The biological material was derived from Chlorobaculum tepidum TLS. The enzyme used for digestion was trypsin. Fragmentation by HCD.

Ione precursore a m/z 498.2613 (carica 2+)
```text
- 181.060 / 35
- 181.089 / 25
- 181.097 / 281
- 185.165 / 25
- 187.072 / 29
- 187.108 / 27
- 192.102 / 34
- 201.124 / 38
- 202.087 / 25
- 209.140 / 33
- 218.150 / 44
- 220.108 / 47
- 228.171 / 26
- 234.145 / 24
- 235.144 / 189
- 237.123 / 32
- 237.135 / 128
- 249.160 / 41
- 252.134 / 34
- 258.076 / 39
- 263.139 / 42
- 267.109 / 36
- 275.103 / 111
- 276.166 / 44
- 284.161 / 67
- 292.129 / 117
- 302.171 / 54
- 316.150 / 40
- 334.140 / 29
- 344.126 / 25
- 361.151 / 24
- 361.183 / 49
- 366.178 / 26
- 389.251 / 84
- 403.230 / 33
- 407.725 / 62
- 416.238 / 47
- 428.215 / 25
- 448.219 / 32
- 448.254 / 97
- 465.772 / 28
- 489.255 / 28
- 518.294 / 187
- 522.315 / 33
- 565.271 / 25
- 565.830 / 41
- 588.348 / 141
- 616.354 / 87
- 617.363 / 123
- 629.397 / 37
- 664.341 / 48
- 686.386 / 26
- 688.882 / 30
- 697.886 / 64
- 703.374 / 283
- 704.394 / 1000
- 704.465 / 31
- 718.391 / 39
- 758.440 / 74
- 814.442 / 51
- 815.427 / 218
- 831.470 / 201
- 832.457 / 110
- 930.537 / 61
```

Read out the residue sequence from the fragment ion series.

The precursor at m/z 498.2613, charge 2+, has a neutral mass of 994.508 Da.

Series: y; read from: C-terminus; start: water plus a proton (19.018):
y2 276.166: +257.148 = a gap that may be E + K, or R + T (this step gives no order)
y3 389.251: +113.085 = L/I
y4 518.294: +129.043 = E
y5 617.363: +99.069 = V
y6 704.394: +87.031 = S
y7 832.457: +128.063 = Q
Delta mass, final y ion to intact peptide (MH+): 163.06 = Y

Putting the steps together: YQSVEL<gap 257.148>. This is not a full sequence. L is written for L/I.

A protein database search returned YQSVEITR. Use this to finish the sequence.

Gap 257.148 -> TR (257.149)
Its calculated mass is 994.508 Da, and the precursor gives 994.508.

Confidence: near certain, 99%
Fragment assignments: 704.394 [y6] | 815.427 [y7-17] | 518.294 [y4] | 617.363 [y5] | 292.129 [b2] | 275.103 [b2-17] | 832.457 [y7] | 389.251 [y3] | 407.725 [y7-18^2] | 814.442 [y7-18] | 276.166 [y2] | 316.150 [internal SVE] | 489.255 [precursor-18^2] | 187.108 [internal SV] | 686.386 [y6-18] | 361.151 [b3-18]